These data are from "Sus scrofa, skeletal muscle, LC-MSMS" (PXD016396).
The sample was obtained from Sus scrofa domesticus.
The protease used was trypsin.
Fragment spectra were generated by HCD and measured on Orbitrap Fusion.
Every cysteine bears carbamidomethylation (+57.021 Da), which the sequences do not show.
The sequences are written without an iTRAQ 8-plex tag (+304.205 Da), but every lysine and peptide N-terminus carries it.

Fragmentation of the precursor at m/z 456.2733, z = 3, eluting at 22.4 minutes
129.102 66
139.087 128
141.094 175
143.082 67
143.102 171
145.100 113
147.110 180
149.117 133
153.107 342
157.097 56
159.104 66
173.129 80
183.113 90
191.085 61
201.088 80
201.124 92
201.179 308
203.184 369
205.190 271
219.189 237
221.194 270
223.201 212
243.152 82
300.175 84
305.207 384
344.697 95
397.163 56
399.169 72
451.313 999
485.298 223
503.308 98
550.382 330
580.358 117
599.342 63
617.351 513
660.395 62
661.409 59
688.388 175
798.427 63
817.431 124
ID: PTNAEVK
Posterior probability: 0.99
PTMs: only the fixed ones
Formula: C46[13C]14H103N15[15N]2O18
Monoisotopic mass: 1365.8077 Da
Mass error: -7.1 ppm
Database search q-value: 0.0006
Precursor neutral mass: 1365.798 Da
Specificity: one end was not made by the enzyme
Order not shown by the fragments: P1-T2
Assigned peaks: 451.313 (y1) | 485.298 (b2-H2O) | 503.308 (b2) | 550.382 (y2) | 599.342 (b3-H2O) | 617.351 (b3) | 660.395 (a4) | 661.409 (y3-H2O) | 688.388 (b4) | 817.431 (b5)